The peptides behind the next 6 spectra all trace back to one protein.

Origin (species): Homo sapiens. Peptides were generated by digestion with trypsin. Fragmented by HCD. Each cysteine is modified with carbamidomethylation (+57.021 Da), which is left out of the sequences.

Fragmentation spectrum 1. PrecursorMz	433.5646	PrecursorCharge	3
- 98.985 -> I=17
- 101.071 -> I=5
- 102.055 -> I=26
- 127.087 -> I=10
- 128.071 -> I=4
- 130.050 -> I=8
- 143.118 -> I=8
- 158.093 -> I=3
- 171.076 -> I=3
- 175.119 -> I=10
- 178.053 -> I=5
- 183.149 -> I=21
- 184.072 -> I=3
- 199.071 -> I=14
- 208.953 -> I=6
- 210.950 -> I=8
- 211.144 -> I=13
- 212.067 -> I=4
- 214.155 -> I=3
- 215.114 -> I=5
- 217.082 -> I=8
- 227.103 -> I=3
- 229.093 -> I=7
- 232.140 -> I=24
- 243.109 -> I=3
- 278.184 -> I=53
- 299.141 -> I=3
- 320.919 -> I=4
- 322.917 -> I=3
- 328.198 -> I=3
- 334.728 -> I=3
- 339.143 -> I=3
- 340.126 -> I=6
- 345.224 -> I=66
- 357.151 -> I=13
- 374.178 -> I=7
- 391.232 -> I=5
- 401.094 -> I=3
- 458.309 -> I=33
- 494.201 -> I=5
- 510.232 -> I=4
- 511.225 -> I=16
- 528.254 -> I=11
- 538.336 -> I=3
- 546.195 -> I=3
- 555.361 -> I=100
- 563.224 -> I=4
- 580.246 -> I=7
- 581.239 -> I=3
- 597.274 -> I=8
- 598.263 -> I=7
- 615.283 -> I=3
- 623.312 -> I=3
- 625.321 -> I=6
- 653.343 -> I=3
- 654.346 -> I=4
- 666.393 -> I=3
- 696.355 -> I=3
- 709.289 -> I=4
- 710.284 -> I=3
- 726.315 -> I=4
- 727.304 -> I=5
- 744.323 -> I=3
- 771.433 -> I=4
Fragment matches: 555.36 = y5, 345.22 = y3, 278.18 = y5^2, 458.31 = y4, 102.06 = Imm-E, 232.14 = y2, 183.15 = int PL-CO, 511.23 = b4-NH3, 199.07 = int SE-H2O, 357.15 = b3, 211.14 = int PL, 528.25 = b4, 175.12 = y1, 217.08 = int SE, 597.27 = b5-H2O, 229.09 = b2, 598.26 = b5-NH3, 340.13 = b3-NH3, 215.11 = y2-NH3, 101.07 = Imm-Q, 727.30 = b6-NH3, 212.07 = b2-NH3, 771.43 = y7, 726.32 = b6-H2O, 243.11 = int NQ, 666.39 = y6-H2O, 299.14 = b5-H2O^2, 158.09 = y1-NH3, 227.10 = int EP, 744.32 = b6, 538.34 = y5-NH3, 615.28 = b5, 328.20 = y3-NH3, 339.14 = b3-H2O
Suggested sequence: NNQK(carb)SEPLIGR
Conf.: 0.90
Not ruled out: n/a

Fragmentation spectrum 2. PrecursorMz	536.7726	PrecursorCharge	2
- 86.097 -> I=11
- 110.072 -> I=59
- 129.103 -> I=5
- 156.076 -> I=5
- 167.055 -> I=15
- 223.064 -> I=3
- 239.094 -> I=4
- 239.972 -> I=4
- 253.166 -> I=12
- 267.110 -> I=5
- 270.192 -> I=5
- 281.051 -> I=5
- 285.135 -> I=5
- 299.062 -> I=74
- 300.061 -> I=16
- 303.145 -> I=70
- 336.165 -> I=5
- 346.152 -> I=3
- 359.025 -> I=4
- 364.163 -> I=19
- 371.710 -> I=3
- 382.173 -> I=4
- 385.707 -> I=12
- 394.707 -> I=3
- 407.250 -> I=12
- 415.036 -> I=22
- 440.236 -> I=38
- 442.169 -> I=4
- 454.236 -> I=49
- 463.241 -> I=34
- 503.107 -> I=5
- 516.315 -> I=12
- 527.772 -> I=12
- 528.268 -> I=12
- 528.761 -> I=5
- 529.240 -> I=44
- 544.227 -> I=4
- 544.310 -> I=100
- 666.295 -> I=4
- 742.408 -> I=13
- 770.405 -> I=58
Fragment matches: 544.31 = b4, 303.15 = y2, 110.07 = Imm-H, 770.41 = b6, 454.24 = b7^2, 529.24 = y4, 364.16 = int HPE, 742.41 = a6, 253.17 = b2-NH3, 407.25 = b3, 527.77 = p-H2O^2, 385.71 = b6^2, 516.32 = a4, 86.10 = Imm-L/I, 270.19 = b2, 285.14 = y2-H2O, 267.11 = int EH, 666.30 = y5, 346.15 = int HPE-H2O
Suggested sequence: IRHHPEHF
Conf.: 0.98
Not ruled out: n/a

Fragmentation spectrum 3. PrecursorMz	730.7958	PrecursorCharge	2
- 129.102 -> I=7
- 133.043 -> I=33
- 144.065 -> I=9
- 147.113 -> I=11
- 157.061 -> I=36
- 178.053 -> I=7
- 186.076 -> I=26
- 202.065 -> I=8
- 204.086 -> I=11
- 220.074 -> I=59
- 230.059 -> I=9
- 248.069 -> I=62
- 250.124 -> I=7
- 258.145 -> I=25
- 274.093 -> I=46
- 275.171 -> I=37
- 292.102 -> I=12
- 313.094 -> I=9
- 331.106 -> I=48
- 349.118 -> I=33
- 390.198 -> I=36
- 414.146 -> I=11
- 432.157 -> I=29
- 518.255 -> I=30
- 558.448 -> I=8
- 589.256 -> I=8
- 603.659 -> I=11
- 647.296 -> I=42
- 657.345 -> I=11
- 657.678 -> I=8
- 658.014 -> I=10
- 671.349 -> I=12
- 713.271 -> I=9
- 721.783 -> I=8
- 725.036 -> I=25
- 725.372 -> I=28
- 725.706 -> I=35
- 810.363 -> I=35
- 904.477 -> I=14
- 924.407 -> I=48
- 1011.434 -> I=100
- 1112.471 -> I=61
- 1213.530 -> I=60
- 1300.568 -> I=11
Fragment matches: 1011.43 = y8, 248.07 = b2, 1112.47 = y9, 1213.53 = y10, 220.07 = a2, 924.41 = y7, 331.11 = b3-H2O, 647.30 = y5, 275.17 = y2, 390.20 = y3, 810.36 = y6, 349.12 = b3, 133.04 = a1, 518.26 = y4, 432.16 = b4-H2O, 258.15 = y2-NH3, 147.11 = y1, 1300.57 = y11, 230.06 = b2-H2O, 129.10 = y1-H2O
Suggested sequence: CSTTSNYEQDQK
Conf.: 0.99
Not ruled out: n/a

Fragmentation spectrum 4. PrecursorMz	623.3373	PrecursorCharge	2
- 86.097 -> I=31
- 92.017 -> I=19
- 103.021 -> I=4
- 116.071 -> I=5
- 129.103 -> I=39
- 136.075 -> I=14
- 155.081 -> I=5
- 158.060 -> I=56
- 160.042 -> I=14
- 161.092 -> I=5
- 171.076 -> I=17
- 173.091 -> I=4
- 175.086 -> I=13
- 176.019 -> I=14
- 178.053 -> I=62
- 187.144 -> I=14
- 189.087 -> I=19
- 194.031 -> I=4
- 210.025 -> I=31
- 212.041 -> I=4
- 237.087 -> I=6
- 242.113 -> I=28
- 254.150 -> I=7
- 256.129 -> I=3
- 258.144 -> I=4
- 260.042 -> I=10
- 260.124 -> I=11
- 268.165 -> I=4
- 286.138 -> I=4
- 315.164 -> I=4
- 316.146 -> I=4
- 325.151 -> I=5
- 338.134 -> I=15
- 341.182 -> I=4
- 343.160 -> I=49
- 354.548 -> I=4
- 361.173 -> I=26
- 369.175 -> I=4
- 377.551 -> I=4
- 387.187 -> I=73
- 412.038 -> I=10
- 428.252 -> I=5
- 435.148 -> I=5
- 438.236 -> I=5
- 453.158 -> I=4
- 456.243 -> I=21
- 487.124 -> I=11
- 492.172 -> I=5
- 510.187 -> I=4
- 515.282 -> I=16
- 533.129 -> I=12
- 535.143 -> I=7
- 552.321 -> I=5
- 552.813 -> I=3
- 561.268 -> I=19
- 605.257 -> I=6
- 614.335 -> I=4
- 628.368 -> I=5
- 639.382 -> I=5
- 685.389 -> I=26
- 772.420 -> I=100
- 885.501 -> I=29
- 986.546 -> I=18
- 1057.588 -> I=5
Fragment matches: 772.42 = y8, 387.19 = y4, 343.16 = b4-H2O, 86.10 = Imm-L/I, 885.50 = y9, 242.11 = b3-H2O, 685.39 = y7, 361.17 = b4, 456.24 = b5-H2O, 189.09 = b2, 986.55 = y10, 171.08 = b2-H2O, 515.28 = y5, 260.12 = b3, 254.15 = int PGV, 1057.59 = y11, 161.09 = a2, 628.37 = y6, 155.08 = int PG, 614.34 = p-H2O^2, 173.09 = int TA, 258.14 = int ISG, 369.18 = y4-H2O
Suggested sequence: STATISGLKPGVD
Conf.: 0.99
Not ruled out: n/a

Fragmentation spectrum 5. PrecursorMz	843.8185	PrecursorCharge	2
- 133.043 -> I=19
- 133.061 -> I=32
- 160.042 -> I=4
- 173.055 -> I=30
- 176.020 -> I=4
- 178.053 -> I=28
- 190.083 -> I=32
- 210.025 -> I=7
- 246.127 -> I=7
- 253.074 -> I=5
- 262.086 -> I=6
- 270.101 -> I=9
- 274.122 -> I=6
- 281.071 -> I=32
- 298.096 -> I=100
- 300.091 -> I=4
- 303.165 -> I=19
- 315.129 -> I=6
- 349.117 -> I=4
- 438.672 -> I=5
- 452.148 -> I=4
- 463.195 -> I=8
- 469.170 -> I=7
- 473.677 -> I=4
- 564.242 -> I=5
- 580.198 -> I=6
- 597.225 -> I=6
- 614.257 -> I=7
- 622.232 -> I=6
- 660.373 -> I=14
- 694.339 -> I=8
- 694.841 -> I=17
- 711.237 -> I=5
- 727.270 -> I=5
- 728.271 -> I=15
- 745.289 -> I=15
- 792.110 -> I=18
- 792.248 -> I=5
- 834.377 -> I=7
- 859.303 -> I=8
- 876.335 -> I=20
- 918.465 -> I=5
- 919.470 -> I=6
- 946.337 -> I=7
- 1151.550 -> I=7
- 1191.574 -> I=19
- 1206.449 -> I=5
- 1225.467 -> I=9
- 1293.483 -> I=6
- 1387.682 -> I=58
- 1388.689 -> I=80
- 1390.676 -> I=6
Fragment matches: 190.08 = y2, 133.06 = y1, 173.06 = y2-NH3, 876.34 = b8, 303.17 = y3, 133.04 = Imm-C(cam), 728.27 = b7-NH3, 745.29 = b7, 463.20 = y4, 859.30 = b8-NH3, 614.26 = b6, 946.34 = b9-NH3, 469.17 = b5-NH3, 597.23 = b6-NH3, 315.13 = b3, 564.24 = y5, 1206.45 = b11-H2O, 727.27 = b7-H2O, 349.12 = int SCT
Suggested sequence: QGENGQMMSCTCLGN
Conf.: 0.99
Not ruled out: n/a

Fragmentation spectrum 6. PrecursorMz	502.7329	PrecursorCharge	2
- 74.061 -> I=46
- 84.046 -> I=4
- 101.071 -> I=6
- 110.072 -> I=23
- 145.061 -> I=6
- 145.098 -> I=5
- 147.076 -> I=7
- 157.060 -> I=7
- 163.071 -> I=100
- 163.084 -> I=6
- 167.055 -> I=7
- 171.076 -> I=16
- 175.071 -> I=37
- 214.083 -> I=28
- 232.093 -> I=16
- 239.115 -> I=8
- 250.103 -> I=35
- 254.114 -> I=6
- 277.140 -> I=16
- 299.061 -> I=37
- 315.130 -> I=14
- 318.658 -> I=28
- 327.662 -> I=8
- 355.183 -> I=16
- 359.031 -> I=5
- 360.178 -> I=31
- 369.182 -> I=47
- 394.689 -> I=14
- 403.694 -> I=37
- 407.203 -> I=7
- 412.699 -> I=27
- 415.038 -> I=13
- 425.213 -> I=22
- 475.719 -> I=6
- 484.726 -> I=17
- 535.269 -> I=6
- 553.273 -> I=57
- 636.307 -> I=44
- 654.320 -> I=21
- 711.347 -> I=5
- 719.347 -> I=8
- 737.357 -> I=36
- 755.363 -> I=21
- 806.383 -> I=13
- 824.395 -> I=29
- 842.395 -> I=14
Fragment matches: 163.07 = y2, 553.27 = b5, 369.18 = b7-H2O^2, 74.06 = Imm-T, 636.31 = b6-H2O, 175.07 = int SS, 737.36 = b7-H2O, 250.10 = y3, 824.40 = b8-H2O, 318.66 = b6-H2O^2, 412.70 = b8-H2O^2, 110.07 = Imm-H, 425.21 = b4, 755.36 = b7, 654.32 = b6, 277.14 = b5^2, 232.09 = y3-H2O, 842.40 = b8, 327.66 = b6^2, 239.12 = b2, 157.06 = int SS-H2O, 147.08 = int SS-CO, 407.20 = b4-H2O, 145.06 = y2-H2O, 101.07 = Imm-Q, 84.05 = Imm-Q-NH3
Suggested sequence: HTSVQTTSSG
Conf.: 0.99
Not ruled out: n/a

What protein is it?
Fibronectin (FN1, P02751).